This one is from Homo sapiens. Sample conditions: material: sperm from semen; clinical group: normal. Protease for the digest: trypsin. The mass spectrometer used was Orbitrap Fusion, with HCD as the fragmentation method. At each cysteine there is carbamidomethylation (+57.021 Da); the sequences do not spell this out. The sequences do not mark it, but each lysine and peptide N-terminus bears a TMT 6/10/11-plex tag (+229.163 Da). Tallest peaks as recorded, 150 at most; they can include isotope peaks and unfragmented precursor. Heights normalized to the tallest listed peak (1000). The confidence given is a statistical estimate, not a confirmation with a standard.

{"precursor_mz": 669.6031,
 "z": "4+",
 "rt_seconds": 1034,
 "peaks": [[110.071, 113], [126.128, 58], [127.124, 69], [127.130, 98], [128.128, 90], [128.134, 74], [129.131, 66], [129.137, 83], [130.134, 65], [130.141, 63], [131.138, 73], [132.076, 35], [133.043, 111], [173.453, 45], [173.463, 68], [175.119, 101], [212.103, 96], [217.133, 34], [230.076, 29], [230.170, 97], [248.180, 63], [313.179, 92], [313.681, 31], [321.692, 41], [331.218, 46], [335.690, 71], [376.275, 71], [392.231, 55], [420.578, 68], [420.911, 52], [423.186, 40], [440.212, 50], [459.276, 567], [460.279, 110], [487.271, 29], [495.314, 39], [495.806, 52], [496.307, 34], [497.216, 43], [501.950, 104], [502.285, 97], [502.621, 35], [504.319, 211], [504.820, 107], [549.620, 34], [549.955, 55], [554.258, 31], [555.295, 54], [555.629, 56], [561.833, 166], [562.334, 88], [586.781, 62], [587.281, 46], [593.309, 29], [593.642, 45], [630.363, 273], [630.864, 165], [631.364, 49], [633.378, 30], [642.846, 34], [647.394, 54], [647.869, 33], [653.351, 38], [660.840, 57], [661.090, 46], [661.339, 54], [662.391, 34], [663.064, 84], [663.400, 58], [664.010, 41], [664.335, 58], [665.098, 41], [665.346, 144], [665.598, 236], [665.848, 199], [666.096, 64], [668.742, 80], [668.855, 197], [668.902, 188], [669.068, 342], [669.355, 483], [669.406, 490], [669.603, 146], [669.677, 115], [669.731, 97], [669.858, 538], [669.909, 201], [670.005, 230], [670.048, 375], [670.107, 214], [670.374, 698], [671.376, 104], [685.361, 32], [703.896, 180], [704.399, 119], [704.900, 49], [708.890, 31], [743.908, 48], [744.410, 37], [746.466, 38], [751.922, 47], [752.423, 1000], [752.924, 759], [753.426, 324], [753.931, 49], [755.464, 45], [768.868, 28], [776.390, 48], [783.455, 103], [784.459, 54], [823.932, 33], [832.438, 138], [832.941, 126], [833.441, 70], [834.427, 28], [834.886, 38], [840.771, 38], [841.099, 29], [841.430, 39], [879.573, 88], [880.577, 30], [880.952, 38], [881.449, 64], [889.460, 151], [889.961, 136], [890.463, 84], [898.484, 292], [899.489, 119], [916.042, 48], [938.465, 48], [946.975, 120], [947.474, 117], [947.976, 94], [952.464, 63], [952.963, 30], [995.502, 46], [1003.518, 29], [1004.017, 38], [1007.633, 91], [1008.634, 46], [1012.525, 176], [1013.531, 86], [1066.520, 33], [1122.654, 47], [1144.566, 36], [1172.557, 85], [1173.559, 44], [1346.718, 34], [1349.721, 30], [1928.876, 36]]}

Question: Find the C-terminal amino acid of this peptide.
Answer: Arginine (R).

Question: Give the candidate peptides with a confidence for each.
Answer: TQPNLDNCPFHDQPHLKR
Posterior probability: 99%

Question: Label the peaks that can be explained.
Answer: 752.423: y10(2+) | 752.924: y10(2+)+i | 459.276: b2 | 753.426: y10(2+)+2i | 898.484: b6 | 630.363: y8(2+) | 665.598: precursor-17(4+)+i | 504.319: y6(2+) | 665.848: precursor-17(4+)+2i | 703.896: y9(2+) | 1012.525: b7 | 561.833: y7(2+) | 630.864: y8(2+)+i | 889.460: y12(2+) | 669.603: precursor(4+) | 665.346: precursor-17(4+) | 832.438: y11(2+) | 889.961: y12(2+)+i | 832.941: y11(2+)+i | 946.975: y13(2+) | 704.399: y9(2+)+i | 899.489: b6+i | 947.474: y13(2+)+i | 110.071: imm. H | 133.043: imm. C(cam) | 460.279: b2+i | 504.820: y6(2+)+i | 501.950: y10(3+) | 783.455: b5 | 175.119: y1 | 127.130: reporter | 502.285: y10(3+)+i | 230.170: intact tag | 212.103: internal PN | 947.976: y13(2+)+2i | 1007.633: y6 | 128.128: reporter | 879.573: y5 | 562.334: y7(2+)+i | 1013.531: b7+i | 1172.557: b8 | 890.463: y12(2+)+2i | 129.137: reporter | 128.134: reporter | 131.138: reporter | 833.441: y11(2+)+2i | 127.124: reporter | 420.578: y8(3+) | 129.131: reporter | 130.134: reporter | 666.096: precursor-17(4+)+3i | 881.449: b6-17 | 130.141: reporter | 126.128: reporter | 555.629: y11(3+)+i | 784.459: b5+i | 555.295: y11(3+) | 495.806: y6-17(2+) | 420.911: y8(3+)+i | 440.212: internal PNLD | 704.900: y9(2+)+2i | 753.931: y10(2+)+3i | 631.364: y8(2+)+2i | 938.465: y13-17(2+) | 743.908: y10-17(2+) | 1122.654: y7 | 1008.634: y6+i | 331.218: b1 | 995.502: b7-17 | 755.464: a5 | 593.642: y12(3+)+i | 1173.559: b8+i | 497.216: internal PFHD | 665.098: precursor-18(4+) | 1004.017: y14(2+)+i | 834.886: b12(2+) | 880.952: y12-17(2+) | 653.351: b4-17 | 744.410: y10-17(2+)+i | 1144.566: a8 | 502.621: y10(3+)+2i | 496.307: y6-17(2+)+i | 823.932: y11-17(2+) | 554.258: internal PNLDN | 880.577: y5+i | 593.309: y12(3+) | 1003.518: y14(2+) | 230.076: internal DN | 834.427: b17(3+)